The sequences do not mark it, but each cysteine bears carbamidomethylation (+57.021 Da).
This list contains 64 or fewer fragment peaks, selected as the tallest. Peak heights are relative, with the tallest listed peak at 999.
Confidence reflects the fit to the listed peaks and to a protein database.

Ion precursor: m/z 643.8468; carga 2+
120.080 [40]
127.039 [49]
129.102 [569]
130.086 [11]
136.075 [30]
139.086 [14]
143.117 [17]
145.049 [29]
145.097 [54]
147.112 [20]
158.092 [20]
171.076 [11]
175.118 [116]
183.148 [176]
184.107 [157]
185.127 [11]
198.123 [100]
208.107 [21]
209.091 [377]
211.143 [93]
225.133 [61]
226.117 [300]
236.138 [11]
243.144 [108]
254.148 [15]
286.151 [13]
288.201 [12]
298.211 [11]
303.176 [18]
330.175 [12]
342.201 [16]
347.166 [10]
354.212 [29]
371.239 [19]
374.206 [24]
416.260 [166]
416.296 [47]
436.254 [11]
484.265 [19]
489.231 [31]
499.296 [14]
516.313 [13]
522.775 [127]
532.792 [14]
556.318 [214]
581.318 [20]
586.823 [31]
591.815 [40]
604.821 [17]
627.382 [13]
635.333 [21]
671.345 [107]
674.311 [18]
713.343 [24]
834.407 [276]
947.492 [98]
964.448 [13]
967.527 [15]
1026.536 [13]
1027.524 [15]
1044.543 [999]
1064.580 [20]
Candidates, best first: {"NKPIYDGGAPVR": "99%"}
PTMs: none
Chemical formula: C57H91N17O17
Calculated mass: 1285.6779 Da
Precursor mass error: +0.9 ppm
Share of listed intensity explained: 59%
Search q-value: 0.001
Source protein: Titin (Ttn, A2ASS6)
Residues: 26813-26824
Termini: one end was not made by the enzyme
Residues the ladder does not order: G8-A9, P10-V11
Peaks accounted for:
120.080 [40] <?>
127.039 [49] <?>
129.102 [569] <?>
130.086 [11] <?>
136.075 [30] <Y immonium>
139.086 [14] <?>
143.117 [17] <?>
145.049 [29] <?>
145.097 [54] <?>
147.112 [20] <?>
158.092 [20] <y1-NH3>
171.076 [11] <?>
175.118 [116] <y1>
183.148 [176] <PI-CO internal>
184.107 [157] <?>
185.127 [11] <?>
198.123 [100] <?>
208.107 [21] <?>
209.091 [377] <?>
211.143 [93] <PI internal>
225.133 [61] <b2-H2O>
226.117 [300] <b2-NH3>
236.138 [11] <?>
243.144 [108] <b2>
254.148 [15] <?>
286.151 [13] <?>
288.201 [12] <?>
298.211 [11] <?>
303.176 [18] <?>
330.175 [12] <?>
342.201 [16] <?>
347.166 [10] <?>
354.212 [29] <y3-NH3>
371.239 [19] <y3>
374.206 [24] <PIY internal>
416.260 [166] <?>
416.296 [47] <?>
436.254 [11] <b4-NH3>
484.265 [19] <?>
489.231 [31] <PIYD internal>
499.296 [14] <y5>
516.313 [13] <?>
522.775 [127] <y10++>
532.792 [14] <?>
556.318 [214] <y6>
581.318 [20] <?>
586.823 [31] <y11++>
591.815 [40] <?>
604.821 [17] <?>
627.382 [13] <?>
635.333 [21] <p-NH3++>
671.345 [107] <y7>
674.311 [18] <?>
713.343 [24] <?>
834.407 [276] <y8>
947.492 [98] <y9>
964.448 [13] <?>
967.527 [15] <?>
1026.536 [13] <y10-H2O>
1027.524 [15] <y10-NH3>
1044.543 [999] <y10>
1064.580 [20] <?>

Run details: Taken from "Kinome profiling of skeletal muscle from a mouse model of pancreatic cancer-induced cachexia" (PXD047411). Organism(s): Mus musculus. The study examines how pancreatic cancer-induced cachexia changes the active kinome of skeletal muscle. Mice received orthotopic pancreatic cancer cells or a sham surgery. Quadriceps muscle was collected when tumour-bearing mice showed cachexia and was profiled by kinase inhibitor bead enrichment and LC-MS/MS. Sample conditions: strain: C57BL/6J; material: quadriceps muscle; extract: multiplexed kinase inhibitor bead enrichment. The digest was prepared with trypsin. Mass spectrometer: Q Exactive HF. Fragmentation method: HCD.